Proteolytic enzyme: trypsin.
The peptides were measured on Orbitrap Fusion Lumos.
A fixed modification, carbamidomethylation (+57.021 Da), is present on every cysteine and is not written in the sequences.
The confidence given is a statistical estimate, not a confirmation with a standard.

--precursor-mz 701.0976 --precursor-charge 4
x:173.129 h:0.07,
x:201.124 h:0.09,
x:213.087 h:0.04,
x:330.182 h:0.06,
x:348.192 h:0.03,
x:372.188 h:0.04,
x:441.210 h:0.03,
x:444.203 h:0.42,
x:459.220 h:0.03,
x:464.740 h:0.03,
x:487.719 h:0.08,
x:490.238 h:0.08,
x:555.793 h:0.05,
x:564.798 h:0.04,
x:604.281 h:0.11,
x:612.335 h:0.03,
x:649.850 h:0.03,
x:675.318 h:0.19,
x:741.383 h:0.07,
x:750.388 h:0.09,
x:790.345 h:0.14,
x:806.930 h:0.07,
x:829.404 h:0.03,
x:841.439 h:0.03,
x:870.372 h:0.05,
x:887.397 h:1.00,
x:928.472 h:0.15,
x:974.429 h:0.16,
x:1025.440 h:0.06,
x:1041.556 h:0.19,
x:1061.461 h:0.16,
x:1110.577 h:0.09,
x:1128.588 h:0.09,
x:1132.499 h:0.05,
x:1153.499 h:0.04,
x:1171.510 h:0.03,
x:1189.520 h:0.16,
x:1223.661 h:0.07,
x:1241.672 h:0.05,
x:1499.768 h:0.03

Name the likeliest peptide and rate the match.
ISFLACHVISIGSNIGASSPDANSNNR, probability 99%

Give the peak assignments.
y8 887.40; y8++ 444.20; y6 675.32; b9 1041.56; y10 1061.46; y9 974.43; y12 1189.52; b8 928.47; y7 790.35; y5 604.28; b10-H2O 1110.58; b14++ 750.39; b10 1128.59; b2 201.12; y4 490.24; y9++ 487.72; b14-H2O++ 741.38; b11-H2O 1223.66; a2 173.13; b15++ 806.93; b3-H2O 330.18; b11 1241.67; y11 1132.50; y8-NH3 870.37; b10-H2O++ 555.79; int(PD) 213.09; int(IGSN) 372.19; b10++ 564.80; y12-H2O 1171.51; b12++ 649.85; b8++ 464.74; b11-H2O++ 612.34; b14 1499.77; b7 829.40; b3 348.19